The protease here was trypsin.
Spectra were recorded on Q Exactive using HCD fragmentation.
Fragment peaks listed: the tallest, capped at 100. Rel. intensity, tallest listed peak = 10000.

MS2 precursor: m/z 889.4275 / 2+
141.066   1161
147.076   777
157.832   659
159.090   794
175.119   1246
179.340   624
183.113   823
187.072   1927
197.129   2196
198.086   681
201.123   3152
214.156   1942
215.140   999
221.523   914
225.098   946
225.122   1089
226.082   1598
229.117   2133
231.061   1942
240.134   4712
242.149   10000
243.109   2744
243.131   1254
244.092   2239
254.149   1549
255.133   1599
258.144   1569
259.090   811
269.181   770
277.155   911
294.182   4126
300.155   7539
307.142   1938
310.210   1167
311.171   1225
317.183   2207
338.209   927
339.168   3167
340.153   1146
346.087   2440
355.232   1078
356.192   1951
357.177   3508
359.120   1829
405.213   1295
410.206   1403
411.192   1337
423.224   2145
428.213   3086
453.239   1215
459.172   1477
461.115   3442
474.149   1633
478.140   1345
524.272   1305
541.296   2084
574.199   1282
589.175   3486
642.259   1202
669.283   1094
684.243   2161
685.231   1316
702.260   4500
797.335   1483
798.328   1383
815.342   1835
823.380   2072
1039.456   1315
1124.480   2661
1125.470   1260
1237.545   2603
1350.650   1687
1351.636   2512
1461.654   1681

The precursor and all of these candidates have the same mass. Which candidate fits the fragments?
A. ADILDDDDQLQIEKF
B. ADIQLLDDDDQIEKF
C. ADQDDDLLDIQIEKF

B

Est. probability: 99%
Fragment annotation:
187.072	b2
277.155	y2-NH3
294.182	y2
300.155	b3
346.087	internal DDD
355.232	internal IQL
357.177	internal DIQ
359.120	internal DDQ
405.213	y3-H2O
410.206	b4-H2O
411.192	b4-NH3
423.224	y3
428.213	b4
459.172	internal LDDD
461.115	internal DDDD
474.149	internal DDDQ
524.272	b5-NH3
541.296	b5
1124.480	y9
1237.545	y10
1350.650	y11
1461.654	y12-NH3